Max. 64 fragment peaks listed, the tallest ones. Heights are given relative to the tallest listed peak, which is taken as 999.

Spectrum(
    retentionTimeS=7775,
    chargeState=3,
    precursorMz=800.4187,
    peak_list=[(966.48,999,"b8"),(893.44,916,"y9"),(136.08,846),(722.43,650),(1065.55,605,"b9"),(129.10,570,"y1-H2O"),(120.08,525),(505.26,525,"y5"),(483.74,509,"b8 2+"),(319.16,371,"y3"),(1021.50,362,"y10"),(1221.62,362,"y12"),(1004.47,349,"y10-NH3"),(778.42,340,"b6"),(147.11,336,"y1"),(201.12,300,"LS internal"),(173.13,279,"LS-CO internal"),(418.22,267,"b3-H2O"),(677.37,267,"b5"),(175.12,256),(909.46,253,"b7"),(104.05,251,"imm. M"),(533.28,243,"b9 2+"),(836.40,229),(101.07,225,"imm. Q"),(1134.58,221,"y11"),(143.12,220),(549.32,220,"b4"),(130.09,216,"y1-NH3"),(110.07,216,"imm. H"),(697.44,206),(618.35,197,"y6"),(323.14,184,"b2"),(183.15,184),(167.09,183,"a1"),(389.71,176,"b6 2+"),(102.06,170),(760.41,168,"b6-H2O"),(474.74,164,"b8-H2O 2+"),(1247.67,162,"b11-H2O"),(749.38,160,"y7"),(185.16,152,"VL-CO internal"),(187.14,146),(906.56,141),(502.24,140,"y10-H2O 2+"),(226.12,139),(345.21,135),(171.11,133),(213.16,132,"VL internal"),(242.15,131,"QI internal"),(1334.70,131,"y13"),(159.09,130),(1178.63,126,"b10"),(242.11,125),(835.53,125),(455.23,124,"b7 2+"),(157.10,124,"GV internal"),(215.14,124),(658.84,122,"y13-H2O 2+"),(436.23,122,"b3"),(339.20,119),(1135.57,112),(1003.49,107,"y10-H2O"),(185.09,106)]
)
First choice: H(cam)QILQTMGVLSLQGSMLSVGDK (confidence 70%)
Observed mass: 2398.234 Da

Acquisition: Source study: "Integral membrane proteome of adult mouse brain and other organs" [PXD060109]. Species of origin: Mus musculus. Experimental condition: genotype: wild type; material: lung; extract: integral membrane fraction (carbonate-extracted); time: adult. Enzyme: trypsin.